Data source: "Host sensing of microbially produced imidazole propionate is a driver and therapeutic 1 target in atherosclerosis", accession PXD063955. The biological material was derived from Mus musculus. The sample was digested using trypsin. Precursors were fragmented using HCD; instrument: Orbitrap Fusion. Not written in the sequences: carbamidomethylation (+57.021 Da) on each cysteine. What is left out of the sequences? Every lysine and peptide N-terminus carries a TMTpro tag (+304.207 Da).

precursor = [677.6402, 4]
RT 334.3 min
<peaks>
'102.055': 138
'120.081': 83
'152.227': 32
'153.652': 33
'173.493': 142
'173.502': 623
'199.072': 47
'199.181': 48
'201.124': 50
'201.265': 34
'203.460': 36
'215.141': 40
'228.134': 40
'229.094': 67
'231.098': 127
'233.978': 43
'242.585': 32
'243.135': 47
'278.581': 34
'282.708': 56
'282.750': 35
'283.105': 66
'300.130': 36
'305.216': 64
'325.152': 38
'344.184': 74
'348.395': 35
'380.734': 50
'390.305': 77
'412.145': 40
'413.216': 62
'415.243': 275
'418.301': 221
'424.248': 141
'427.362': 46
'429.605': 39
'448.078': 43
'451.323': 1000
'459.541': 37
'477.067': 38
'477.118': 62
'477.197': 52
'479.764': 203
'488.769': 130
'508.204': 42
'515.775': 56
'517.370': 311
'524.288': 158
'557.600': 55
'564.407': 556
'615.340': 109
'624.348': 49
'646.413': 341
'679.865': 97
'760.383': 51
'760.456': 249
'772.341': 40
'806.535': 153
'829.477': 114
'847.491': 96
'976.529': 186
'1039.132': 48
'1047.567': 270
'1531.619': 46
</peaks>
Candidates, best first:
1) IVENSEAVTEILNNAELLK: near certain, 99%
Error: +0.6 ppm; Explained intensity: 57%; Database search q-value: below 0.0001; Protein: 26S proteasome non-ATPase regulatory subunit 5 (Psmd5, Q8BJY1); Protein positions: 110-128; Taxon: Mus musculus; Precursor neutral mass: 2706.532 Da
Fragment assignments:
<peaks>
'102.055': 138 imm. E
'120.081': 83 unassigned
'152.227': 32 unassigned
'153.652': 33 unassigned
'173.493': 142 unassigned
'173.502': 623 unassigned
'199.072': 47 unassigned
'199.181': 48 unassigned
'201.124': 50 internal VT
'201.265': 34 unassigned
'203.460': 36 unassigned
'215.141': 40 internal EI-CO
'228.134': 40 internal LN
'229.094': 67 internal NN
'231.098': 127 internal TE
'233.978': 43 unassigned
'242.585': 32 unassigned
'243.135': 47 internal EI
'278.581': 34 unassigned
'282.708': 56 y2++
'282.750': 35 unassigned
'283.105': 66 unassigned
'300.130': 36 internal NNA
'305.216': 64 cleaved tag
'325.152': 38 unassigned
'344.184': 74 internal TEI
'348.395': 35 unassigned
'380.734': 50 unassigned
'390.305': 77 a1
'412.145': 40 unassigned
'413.216': 62 internal LNNA
'415.243': 275 unassigned
'418.301': 221 b1
'424.248': 141 unassigned
'427.362': 46 unassigned
'429.605': 39 unassigned
'448.078': 43 unassigned
'451.323': 1000 y1
'459.541': 37 unassigned
'477.067': 38 unassigned
'477.118': 62 unassigned
'477.197': 52 unassigned
'479.764': 203 unassigned
'488.769': 130 unassigned
'508.204': 42 unassigned
'515.775': 56 unassigned
'517.370': 311 b2
'524.288': 158 unassigned
'557.600': 55 unassigned
'564.407': 556 y2
'615.340': 109 unassigned
'624.348': 49 unassigned
'646.413': 341 b3
'679.865': 97 unassigned
'760.383': 51 unassigned
'760.456': 249 b4
'772.341': 40 unassigned
'806.535': 153 y4
'829.477': 114 b5-H2O
'847.491': 96 b5
'976.529': 186 b6
'1039.132': 48 unassigned
'1047.567': 270 b7
'1531.619': 46 unassigned
</peaks>